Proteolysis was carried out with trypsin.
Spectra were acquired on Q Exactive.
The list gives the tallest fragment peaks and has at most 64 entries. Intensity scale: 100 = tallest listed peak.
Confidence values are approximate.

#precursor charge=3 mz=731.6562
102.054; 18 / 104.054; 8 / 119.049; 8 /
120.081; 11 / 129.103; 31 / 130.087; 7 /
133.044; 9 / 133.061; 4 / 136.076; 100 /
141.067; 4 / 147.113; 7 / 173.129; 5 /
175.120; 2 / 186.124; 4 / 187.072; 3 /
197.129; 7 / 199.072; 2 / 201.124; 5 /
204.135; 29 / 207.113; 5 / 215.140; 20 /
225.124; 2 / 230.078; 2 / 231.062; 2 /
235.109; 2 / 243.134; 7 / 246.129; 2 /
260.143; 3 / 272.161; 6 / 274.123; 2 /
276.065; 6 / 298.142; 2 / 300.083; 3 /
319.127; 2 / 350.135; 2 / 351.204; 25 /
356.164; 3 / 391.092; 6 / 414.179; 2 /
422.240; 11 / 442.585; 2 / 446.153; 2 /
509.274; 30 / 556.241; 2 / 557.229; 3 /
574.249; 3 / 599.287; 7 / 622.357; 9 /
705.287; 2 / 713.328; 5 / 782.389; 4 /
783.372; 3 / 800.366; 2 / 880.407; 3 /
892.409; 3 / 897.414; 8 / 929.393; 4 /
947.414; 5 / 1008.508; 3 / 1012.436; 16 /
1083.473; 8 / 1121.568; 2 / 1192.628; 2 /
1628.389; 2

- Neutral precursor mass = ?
  The m/z less the proton mass (1.00728), all multiplied by 3, is 2191.947 Da.

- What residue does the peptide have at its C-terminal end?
  The residue is lysine (K).

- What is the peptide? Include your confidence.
    ELMKDNSEYADDC(cam)ISAFGK (99%)

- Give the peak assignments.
  102.054 a1
104.054 imm M
120.081 imm F
129.103 y1-H2O
130.087 y1-NH3
133.044 imm C(cam)
136.076 imm Y
147.113 y1
173.129 internal IS-CO
186.124 y2-H2O
187.072 internal AD
201.124 internal IS
204.135 y2
207.113 internal YA-CO
215.140 a2
225.124 b2-H2O
230.078 internal DN
231.062 internal DD
235.109 internal YA
243.134 b2
246.129 internal C(cam)I-CO
260.143 internal MK
272.161 internal ISA
274.123 internal C(cam)I
276.065 internal DC(cam)
350.135 internal YAD
351.204 y3
356.164 b3-H2O
391.092 internal DDC(cam)
422.240 y4
446.153 internal DNSE
509.274 y5
599.287 b5-H2O
622.357 y6
713.328 b6-H2O
782.389 y7
800.366 b7-H2O
897.414 y8
929.393 b8-H2O
947.414 b8
1012.436 y9
1083.473 y10

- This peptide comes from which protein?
  HEAT repeat domain-containing protein (FUT82_02770, A0AAE6IRJ1, Treponema phagedenis), residues 170 to 188 (not unique: other genes encoding it, 1).

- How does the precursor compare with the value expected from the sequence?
  Calculated m/z 731.6540 implies an error of +3.0 ppm.